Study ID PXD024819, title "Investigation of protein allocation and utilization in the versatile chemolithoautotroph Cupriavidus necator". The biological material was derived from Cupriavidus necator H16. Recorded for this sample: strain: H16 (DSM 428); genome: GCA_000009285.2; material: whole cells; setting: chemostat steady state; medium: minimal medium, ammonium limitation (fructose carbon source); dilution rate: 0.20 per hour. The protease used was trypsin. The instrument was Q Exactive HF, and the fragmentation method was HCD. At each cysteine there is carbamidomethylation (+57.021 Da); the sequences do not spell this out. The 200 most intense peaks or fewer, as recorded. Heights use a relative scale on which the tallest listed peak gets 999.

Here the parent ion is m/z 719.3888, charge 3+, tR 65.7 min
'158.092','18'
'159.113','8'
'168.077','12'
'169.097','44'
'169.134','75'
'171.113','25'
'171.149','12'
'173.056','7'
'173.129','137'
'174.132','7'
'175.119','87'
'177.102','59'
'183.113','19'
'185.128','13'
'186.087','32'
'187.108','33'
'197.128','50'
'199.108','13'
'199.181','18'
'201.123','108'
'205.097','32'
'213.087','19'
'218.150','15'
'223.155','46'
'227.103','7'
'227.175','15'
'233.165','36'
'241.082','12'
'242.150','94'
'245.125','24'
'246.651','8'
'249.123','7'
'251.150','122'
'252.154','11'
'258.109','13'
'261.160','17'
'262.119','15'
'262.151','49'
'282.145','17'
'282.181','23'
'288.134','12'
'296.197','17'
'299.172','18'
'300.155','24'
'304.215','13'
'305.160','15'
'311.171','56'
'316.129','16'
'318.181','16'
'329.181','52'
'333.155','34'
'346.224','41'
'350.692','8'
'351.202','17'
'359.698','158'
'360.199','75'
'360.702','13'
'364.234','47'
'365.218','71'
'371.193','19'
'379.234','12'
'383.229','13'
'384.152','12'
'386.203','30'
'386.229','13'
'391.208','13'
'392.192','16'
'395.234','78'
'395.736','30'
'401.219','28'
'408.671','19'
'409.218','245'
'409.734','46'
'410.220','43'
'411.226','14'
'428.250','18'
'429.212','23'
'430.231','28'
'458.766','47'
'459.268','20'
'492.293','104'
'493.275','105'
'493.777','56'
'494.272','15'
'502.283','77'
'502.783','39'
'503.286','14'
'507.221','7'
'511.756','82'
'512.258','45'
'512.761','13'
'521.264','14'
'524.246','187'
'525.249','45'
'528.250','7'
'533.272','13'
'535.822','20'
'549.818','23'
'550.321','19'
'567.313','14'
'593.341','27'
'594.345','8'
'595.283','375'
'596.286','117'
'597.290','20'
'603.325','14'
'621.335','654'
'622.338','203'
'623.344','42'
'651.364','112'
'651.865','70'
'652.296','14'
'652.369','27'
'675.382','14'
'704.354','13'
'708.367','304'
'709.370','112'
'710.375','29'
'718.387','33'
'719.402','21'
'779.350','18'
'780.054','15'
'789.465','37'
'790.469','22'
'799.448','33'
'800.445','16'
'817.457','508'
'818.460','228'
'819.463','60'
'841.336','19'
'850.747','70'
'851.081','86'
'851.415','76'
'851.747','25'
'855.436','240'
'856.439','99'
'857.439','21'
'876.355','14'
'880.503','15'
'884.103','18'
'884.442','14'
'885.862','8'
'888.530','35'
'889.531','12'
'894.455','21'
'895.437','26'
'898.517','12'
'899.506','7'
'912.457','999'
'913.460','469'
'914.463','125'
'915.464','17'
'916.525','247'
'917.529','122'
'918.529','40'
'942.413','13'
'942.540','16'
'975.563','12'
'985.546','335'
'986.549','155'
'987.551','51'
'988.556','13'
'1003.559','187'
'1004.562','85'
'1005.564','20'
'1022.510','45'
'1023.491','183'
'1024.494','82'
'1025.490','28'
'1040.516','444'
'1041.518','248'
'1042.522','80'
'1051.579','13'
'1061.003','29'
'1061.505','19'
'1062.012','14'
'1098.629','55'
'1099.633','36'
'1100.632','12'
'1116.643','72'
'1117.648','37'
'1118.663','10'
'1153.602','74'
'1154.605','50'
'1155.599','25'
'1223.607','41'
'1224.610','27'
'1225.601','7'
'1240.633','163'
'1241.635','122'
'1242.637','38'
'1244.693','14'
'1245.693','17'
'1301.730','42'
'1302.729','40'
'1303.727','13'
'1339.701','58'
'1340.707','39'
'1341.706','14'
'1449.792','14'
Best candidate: HLLQEPVVSLQGFLADFSR
Reliability: confident
PTMs: none
Theoretical neutral mass: 2155.1426 Da
Precursor error: +0.9 ppm
Protein's organism: Cupriavidus necator
What each peak is: 175.12 [y1]; 262.15 [y2]; 409.22 [y3]; 524.25 [y4]; 595.28 [y5]; 708.37 [y6]; 855.44 [y7]; 912.46 [y8]; 1040.52 [y9]; 1153.60 [y10]; 1240.63 [y11]; 1339.70 [y12]; 251.15 [b2]; 364.23 [b3]; 492.29 [b4]; 246.65 [b4^2+]; 621.34 [b5]; 311.17 [b5^2+]; 359.70 [b6^2+]; 817.46 [b7]; 916.53 [b8]; 458.77 [b8^2+]; 1003.56 [b9]; 502.28 [b9^2+]; 1116.64 [b10]; 1244.69 [b11]; 1301.73 [b12]; 651.36 [b12^2+]; 158.09 [y1-17]; 245.13 [y2-17]; 391.21 [y3-18]; 392.19 [y3-17]; 507.22 [y4-17]; 894.46 [y8-18]; 895.44 [y8-17]; 1022.51 [y9-18]; 1023.49 [y9-17]; 511.76 [y9-18^2+]; 1223.61 [y11-17]; 346.22 [b3-18]; 603.33 [b5-18]; 350.69 [b6-18^2+]; 799.45 [b7-18]; 898.52 [b8-18]; 899.51 [b8-17]; 985.55 [b9-18]; 493.28 [b9-18^2+]; 1098.63 [b10-18]; 549.82 [b10-18^2+]; 223.16 [a2]; 593.34 [a5]; 789.47 [a7]; 888.53 [a8]; 975.56 [a9]; 159.11 [VS-28 internal]; 169.10 [VS-18 internal]; 169.13 [PV-28 internal]; 173.13 [SL-28 internal]; 177.10 [GF-28 internal]; 183.11 [SL-18 internal]; 185.13 [LA internal]; 186.09 [QG internal]; 187.11 [VS internal]; 197.13 [PV internal]; 199.11 [EP-28 internal]; 199.18 [LL-28 internal]; 201.12 [SL internal]; 205.10 [GF internal]; 227.10 [EP internal]; 227.18 [LL internal]; 233.17 [FL-28 internal]; 242.15 [LQ internal]; 258.11 [QE internal]; 261.16 [FL internal]; 296.20 [PVV internal]; 299.17 [LQG internal]; 300.16 [LAD internal]; 318.18 [GFL internal]; 329.18 [SLQ internal]; 333.16 [QGF internal]; 371.19 [LQE internal]; 383.23 [PVVS internal]; 386.20 [SLQG internal]; 428.25 [VSLQ internal]; 174.13 [SL-28 internal iso1]; 252.15 [b2 iso1]; 360.20 [b6^2+ iso1]; 360.70 [b6^2+ iso2]; 410.22 [y3 iso1]; 411.23 [y3 iso2]; 459.27 [b8^2+ iso1]; 493.78 [b9-18^2+ iso1]; 502.78 [b9^2+ iso1]; 503.29 [b9^2+ iso2]; 512.26 [y9-18^2+ iso1]; 512.76 [y9-18^2+ iso2]; 525.25 [y4 iso1]; 550.32 [b10-18^2+ iso1]; 594.35 [a5 iso1]; 596.29 [y5 iso1]; 597.29 [y5 iso2]; 622.34 [b5 iso1]; 623.34 [b5 iso2]; 651.87 [b12^2+ iso1]; 652.37 [b12^2+ iso2]; 709.37 [y6 iso1]; 710.38 [y6 iso2]; 790.47 [a7 iso1]; 800.45 [b7-18 iso1]; 818.46 [b7 iso1]; 819.46 [b7 iso2]; 856.44 [y7 iso1]; 857.44 [y7 iso2]; 889.53 [a8 iso1]; 913.46 [y8 iso1]; 914.46 [y8 iso2]; 915.46 [y8 iso3]; 917.53 [b8 iso1]; 918.53 [b8 iso2]; 986.55 [b9-18 iso1]; 987.55 [b9-18 iso2]; 988.56 [b9-18 iso3]; 1004.56 [b9 iso1]; 1005.56 [b9 iso2]; 1024.49 [y9-17 iso1]; 1025.49 [y9-17 iso2]; 1041.52 [y9 iso1]; 1042.52 [y9 iso2]; 1099.63 [b10-18 iso1]; 1100.63 [b10-18 iso2]; 1117.65 [b10 iso1]; 1154.61 [y10 iso1]; 1155.60 [y10 iso2]; 1224.61 [y11-17 iso1]; 1241.64 [y11 iso1]; 1242.64 [y11 iso2]; 1245.69 [b11 iso1]; 1302.73 [b12 iso1]; 1303.73 [b12 iso2]; 1340.71 [y12 iso1]; 1341.71 [y12 iso2]